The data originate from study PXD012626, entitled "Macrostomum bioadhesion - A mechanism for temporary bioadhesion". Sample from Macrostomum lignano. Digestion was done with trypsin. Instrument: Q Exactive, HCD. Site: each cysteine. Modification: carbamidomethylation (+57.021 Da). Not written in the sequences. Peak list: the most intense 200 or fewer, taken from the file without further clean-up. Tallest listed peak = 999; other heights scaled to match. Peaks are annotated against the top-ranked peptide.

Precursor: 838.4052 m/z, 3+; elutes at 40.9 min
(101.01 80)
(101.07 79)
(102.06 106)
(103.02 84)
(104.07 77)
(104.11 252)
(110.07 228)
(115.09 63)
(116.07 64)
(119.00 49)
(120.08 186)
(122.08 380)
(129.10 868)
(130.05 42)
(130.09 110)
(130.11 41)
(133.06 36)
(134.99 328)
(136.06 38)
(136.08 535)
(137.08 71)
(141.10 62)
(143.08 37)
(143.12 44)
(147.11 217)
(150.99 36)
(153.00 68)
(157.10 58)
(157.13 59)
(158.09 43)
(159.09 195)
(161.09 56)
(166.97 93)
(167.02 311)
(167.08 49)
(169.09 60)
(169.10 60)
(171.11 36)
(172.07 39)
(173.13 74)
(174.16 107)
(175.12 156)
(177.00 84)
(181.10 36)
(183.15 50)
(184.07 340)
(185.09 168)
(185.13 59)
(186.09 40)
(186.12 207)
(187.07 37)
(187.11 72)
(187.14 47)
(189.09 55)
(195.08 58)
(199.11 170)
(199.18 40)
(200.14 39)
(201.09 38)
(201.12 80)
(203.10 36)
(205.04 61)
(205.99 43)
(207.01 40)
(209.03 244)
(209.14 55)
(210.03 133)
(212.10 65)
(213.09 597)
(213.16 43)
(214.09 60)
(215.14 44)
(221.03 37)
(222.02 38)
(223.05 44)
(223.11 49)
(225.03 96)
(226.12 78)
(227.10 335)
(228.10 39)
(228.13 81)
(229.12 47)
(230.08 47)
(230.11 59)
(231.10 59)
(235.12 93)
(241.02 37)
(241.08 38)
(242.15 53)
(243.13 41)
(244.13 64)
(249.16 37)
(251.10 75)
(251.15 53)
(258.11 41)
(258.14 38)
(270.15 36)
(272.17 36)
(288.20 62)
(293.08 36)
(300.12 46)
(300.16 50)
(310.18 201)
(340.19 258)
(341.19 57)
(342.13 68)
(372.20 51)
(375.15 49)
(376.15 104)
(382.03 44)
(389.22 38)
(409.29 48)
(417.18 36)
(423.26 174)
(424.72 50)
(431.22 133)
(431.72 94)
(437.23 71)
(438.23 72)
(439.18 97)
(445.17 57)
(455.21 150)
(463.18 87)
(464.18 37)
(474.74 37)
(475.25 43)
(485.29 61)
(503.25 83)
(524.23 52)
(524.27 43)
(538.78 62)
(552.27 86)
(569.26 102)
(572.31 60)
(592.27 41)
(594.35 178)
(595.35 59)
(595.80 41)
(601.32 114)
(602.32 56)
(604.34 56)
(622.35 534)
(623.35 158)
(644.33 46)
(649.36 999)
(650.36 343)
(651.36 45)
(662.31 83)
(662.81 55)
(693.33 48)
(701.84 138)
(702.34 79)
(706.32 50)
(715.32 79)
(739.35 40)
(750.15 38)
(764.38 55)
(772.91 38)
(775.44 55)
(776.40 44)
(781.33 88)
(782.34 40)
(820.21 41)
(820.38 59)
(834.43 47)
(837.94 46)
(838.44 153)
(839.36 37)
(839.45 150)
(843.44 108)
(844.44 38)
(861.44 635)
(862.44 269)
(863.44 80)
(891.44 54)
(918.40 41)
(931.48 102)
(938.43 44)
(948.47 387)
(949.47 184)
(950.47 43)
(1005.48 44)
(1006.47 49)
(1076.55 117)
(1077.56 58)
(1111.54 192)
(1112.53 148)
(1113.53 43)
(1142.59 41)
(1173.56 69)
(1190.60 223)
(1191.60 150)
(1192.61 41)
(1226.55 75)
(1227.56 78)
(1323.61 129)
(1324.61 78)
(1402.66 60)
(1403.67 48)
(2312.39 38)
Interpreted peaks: 649.36 (y5) | 129.10 (y1-H2O) | 861.44 (y7) | 136.08 (Y immonium) | 622.35 (b5) | 948.47 (y8) | 650.36 (y5 iso1) | 862.44 (y7 iso1) | 340.19 (int. PEI) | 110.07 (H immonium) | 1190.60 (b10) | 147.11 (y1) | 186.12 (b2) | 310.18 (y2) | 159.09 (W immonium) | 1111.54 (y9) | 949.47 (y8 iso1) | 594.35 (a5) | 423.26 (y3) | 623.35 (b5 iso1) | 455.21 (int. PEID) | 1191.60 (b10 iso1) | 1112.53 (y9 iso1) | 701.84 (b12^2) | 431.22 (y7^2) | 1323.61 (y11) | 1076.55 (b9) | 130.09 (y1-NH3) | 102.06 (E immonium) | 376.15 (int. PDY) | 569.26 (int. PEIDN) | 439.18 (int. PDPE) | 431.72 (y7^2 iso1) | 463.18 (int. PDYS) | 552.27 (int. PDPEL) | 503.25 (int. PELY) | 662.31 (y11^2) | 863.44 (y7 iso2) | 702.34 (b12^2 iso1) | 1227.56 (y10 iso1) | 1324.61 (y11 iso1) | 1226.55 (y10) | 137.08 (Y immonium iso1) | 437.23 (int. WIH) | 1173.56 (b10-NH3) | 342.13 (int. DPE) | 538.78 (b9^2) | 485.29 (b4) | 169.10 (b2-NH3) | 1402.66 (b12) | 595.35 (a5 iso1) | 1077.56 (b9 iso1) | 341.19 (int. PEI iso1) | 604.34 (b5-H2O) | 764.38 (y6) | 662.81 (y11^2 iso1) | 372.20 (b3) | 424.72 (b7^2) | 693.33 (b12-NH3^2) | 1403.67 (b12 iso1) | 300.12 (int. SPD) | 644.33 (b11^2) | 651.36 (y5 iso2) | 1113.53 (y9 iso2) | 1192.61 (b10 iso2) | 130.11 (y1-H2O iso1) | 595.80 (b10^2) | 474.74 (y8^2) | 464.18 (int. PDYS iso1)
Likeliest peptide: GKWIHPEIDNPDYSPDPELYK - confident
PTMs: none
Chemical formula: C116H165N27O36
Calculated monoisotopic mass: 2512.1911 Da
Precursor mass error: +1.1 ppm
Share of listed intensity explained: 51%
Bonds covered: 16 of 20
Stretches of unproven order: G1-K2, P6-E7, I8-D9, P17-E18